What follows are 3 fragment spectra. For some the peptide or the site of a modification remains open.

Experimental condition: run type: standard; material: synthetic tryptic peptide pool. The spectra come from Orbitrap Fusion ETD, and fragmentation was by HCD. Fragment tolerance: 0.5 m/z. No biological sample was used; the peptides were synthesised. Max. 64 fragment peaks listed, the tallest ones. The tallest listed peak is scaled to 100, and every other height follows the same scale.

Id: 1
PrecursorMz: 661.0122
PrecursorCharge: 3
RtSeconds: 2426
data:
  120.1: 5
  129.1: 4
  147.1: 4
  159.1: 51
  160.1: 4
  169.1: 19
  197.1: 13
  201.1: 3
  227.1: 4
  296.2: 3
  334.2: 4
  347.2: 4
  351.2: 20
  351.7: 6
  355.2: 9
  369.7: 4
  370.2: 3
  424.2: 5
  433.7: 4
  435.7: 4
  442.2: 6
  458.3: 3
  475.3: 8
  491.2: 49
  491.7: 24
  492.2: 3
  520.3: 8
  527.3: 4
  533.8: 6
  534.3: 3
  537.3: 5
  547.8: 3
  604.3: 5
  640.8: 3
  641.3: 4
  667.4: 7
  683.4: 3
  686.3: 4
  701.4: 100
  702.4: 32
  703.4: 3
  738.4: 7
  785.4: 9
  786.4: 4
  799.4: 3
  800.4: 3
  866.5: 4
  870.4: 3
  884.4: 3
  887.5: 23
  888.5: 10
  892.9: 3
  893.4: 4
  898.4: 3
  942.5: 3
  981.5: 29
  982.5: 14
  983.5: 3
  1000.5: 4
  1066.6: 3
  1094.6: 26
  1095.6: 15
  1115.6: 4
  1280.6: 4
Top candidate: IQRIQNLDLWEFFCR (strong)
Chemical formula: C91H137N25O23S | Calculated mass: 1980.0040 Da | Precursor error: +5.4 ppm | Share of listed intensity explained: 63% | Precursor neutral mass: 1980.015 Da
Peak assignments:
| m/z | ion |
|---|---|
| 701.4 | y5 |
| 351.2 | y5++ |
| 887.5 | y6 |
| 1000.5 | y7 |
| 1115.6 | y8 |
| 866.5 | b7 |
| 433.7 | b7++ |
| 981.5 | b8 |
| 491.2 | b8++ |
| 1094.6 | b9 |
| 547.8 | b9++ |
| 1280.6 | b10 |
| 640.8 | b10++ |
| 683.4 | y5-H2O |
| 370.2 | a3 |
| 120.1 | immonium F |
| 159.1 | immonium W |
| 702.4 | y5 iso1 |
| 888.5 | y6 iso1 |
| 982.5 | b8 iso1 |
| 1095.6 | b9 iso1 |

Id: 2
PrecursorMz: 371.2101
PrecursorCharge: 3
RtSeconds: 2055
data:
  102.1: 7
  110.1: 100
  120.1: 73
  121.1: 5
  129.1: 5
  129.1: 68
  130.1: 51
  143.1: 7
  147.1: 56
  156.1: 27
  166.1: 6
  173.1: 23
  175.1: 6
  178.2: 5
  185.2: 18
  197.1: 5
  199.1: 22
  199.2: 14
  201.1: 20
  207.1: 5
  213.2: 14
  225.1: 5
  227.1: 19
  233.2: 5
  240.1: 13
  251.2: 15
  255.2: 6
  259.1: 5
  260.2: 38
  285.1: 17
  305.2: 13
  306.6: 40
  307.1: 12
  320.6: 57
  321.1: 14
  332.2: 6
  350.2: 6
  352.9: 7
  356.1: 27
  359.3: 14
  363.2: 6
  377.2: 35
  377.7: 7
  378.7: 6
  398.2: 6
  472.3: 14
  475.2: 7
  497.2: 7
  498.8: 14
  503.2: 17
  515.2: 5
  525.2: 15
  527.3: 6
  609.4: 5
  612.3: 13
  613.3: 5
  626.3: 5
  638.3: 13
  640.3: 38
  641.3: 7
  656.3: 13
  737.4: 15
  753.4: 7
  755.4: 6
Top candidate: SGDVIPWIPK (very strong)
Chemical formula: C53H82N12O14 | Calculated mass: 1110.6073 Da | Precursor error: +1.0 ppm | Share of listed intensity explained: 34% | Precursor neutral mass: 1110.608 Da
Peak assignments:
| m/z | ion |
|---|---|
| 147.1 | y1 |
| 640.3 | y5 |
| 320.6 | y5++ |
| 377.2 | y6++ |
| 260.2 | b3 |
| 359.3 | b4 |
| 472.3 | b5 |
| 285.1 | b6++ |
| 755.4 | b7 |
| 129.1 | y1-H2O |
| 227.1 | y2-NH3 |
| 737.4 | b7-H2O |
| 641.3 | y5 iso1 |

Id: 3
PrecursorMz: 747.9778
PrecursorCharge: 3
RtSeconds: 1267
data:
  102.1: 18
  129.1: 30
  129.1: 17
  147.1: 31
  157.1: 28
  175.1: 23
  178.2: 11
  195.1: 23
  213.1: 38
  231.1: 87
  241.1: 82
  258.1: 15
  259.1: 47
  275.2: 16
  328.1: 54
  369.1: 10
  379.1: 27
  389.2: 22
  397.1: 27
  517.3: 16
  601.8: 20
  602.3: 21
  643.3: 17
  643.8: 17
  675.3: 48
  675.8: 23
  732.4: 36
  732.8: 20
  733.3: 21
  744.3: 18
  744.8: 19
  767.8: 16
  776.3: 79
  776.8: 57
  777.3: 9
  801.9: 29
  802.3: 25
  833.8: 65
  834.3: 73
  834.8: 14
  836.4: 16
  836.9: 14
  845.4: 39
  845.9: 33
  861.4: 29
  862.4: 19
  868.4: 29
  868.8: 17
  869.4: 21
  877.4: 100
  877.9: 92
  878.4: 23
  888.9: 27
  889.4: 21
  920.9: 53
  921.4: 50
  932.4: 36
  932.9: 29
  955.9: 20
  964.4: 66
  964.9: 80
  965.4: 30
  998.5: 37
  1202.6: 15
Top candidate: EQ(deam)MGEAMSDGWEIEEDKEK (weak)
Precursor neutral mass: 2240.912 Da
Peak assignments:
| m/z | ion |
|---|---|
| 147.1 | y1 |
| 389.2 | y6++ |
| 732.8 | y12++ |
| 834.3 | y14++ |
| 259.1 | b2 |
| 129.1 | y1-H2O |
| 258.1 | y2-H2O |
| 241.1 | b2-H2O |
| 102.1 | a1 |
| 231.1 | a2 |